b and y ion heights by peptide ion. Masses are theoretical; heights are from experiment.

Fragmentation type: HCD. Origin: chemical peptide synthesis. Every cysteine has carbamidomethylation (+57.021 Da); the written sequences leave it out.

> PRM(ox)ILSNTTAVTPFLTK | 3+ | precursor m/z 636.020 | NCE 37
147.113   1500 y1+
248.160   2400 y2+
254.161   1100 b2+
257.644   900 b4++
303.186   500 y5++
314.186   600 b5++
357.702   300 b6++
361.245   2600 y3+
401.197   1000 b3+
414.723   800 b7++
465.247   600 b8++
508.313   1100 y4+
514.281   2800 b4+
605.366   9999 y5+
627.365   3300 b5+
706.413   4699 y6+
714.397   2300 b6+
805.482   2800 y7+
828.440   2600 b7+
876.519   2900 y8+
929.487   600 b8+
977.567   1300 y9+
1078.614   300 y10+
1101.572   600 b10+

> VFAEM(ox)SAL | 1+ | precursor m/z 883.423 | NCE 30
247.144   9999 b2+
290.171   1700 y3+
318.181   9799 b3+
437.206   6201 y4+
447.224   8197 b4+
566.249   3701 y5+
594.259   3899 b5+
681.291   1999 b6+
752.328   2400 b7+

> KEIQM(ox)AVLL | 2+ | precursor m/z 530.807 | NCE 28
132.102   2099 y1+
245.186   5000 y2+
258.145   200 b2+
323.665   3200 b5++
359.184   2300 b6++
371.229   300 b3+
408.718   800 b7++
499.287   500 b4+
646.323   1400 b5+
717.360   4899 b6+
816.428   9999 b7+
929.512   3300 b8+

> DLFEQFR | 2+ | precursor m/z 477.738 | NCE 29
175.119   400 y1+
229.118   2199 b2+
322.187   700 y2+
363.682   1200 y5++
376.187   200 b3+
450.246   2500 y3+
579.289   4499 y4+
726.357   9999 y5+

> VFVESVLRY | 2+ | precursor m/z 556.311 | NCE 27
182.081   300 y1+
247.144   9198 b2+
338.182   600 y2+
346.213   1300 b3+
433.243   700 y7++
451.266   1100 y3+
465.774   300 b8++
475.255   300 b4+
506.777   400 y8++
550.335   800 y4+
637.367   4499 y5+
766.409   7099 y6+
865.478   9999 y7+
930.541   100 b8+
1012.546   1400 y8+

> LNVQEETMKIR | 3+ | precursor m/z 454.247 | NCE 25
175.119   500 y1+
228.134   4799 b2+
288.203   400 y2+
324.697   400 y5++
327.203   800 b3+
389.218   300 y6++
416.298   500 y3+
453.739   3000 y7++
517.769   4199 y8++
547.338   400 y4+
567.303   9999 y9++
624.324   7499 y10++
648.386   600 y5+
777.429   600 y6+
906.471   1500 y7+
1034.530   500 y8+

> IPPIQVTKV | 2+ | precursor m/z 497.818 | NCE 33
118.086   500 y1+
211.144   2199 b2+
246.181   700 y2+
308.197   400 b3+
347.229   500 y3+
392.750   1100 y7++
439.279   400 b8++
441.276   9999 y8++
446.297   600 y4+
574.356   800 y5+
648.408   100 b6+
687.440   500 y6+
749.456   100 b7+
784.493   6401 y7+
881.545   1800 y8+

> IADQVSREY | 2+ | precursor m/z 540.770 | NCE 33
182.081   2700 y1+
185.128   3200 b2+
300.155   900 b3+
391.196   400 y6++
428.214   400 b4+
467.225   900 y3+
554.257   6098 y4+
653.325   5200 y5+
770.416   5097 b7+
781.384   4399 y6+
896.411   9999 y7+
899.458   600 b8+
967.448   7900 y8+

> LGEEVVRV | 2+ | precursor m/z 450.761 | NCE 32
118.086   200 y1+
171.113   2099 b2+
236.666   100 y4++
274.187   1400 y2+
300.155   500 b3+
373.256   1899 y3+
429.198   200 b4+
472.324   2500 y4+
601.367   3300 y5+
730.409   2600 y6+
787.431   9999 y7+

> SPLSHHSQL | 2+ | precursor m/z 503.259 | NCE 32
132.102   1100 y1+
185.092   8700 b2+
260.160   900 y2+
298.176   2600 b3+
330.167   2700 b6++
347.193   800 y3+
354.675   300 y6++
373.683   1500 b7++
411.217   900 y7++
437.712   4299 b8++
459.743   7099 y8++
484.251   6000 y4+
522.267   1100 b5+
621.310   3000 y5+
659.326   2199 b6+
708.342   9999 y6+
746.358   2099 b7+
821.426   7299 y7+
874.417   800 b8+
918.479   800 y8+

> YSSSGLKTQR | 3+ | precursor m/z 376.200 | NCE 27
175.119   600 y1+
251.103   400 b2+
266.664   300 y4++
303.178   400 y2+
323.206   100 y5++
351.716   1000 y6++
395.233   2800 y7++
404.225   2199 y3+
438.749   4399 y8++
482.265   9999 y9++
532.320   1899 y4+
645.404   400 y5+
702.426   1000 y6+
789.458   1000 y7+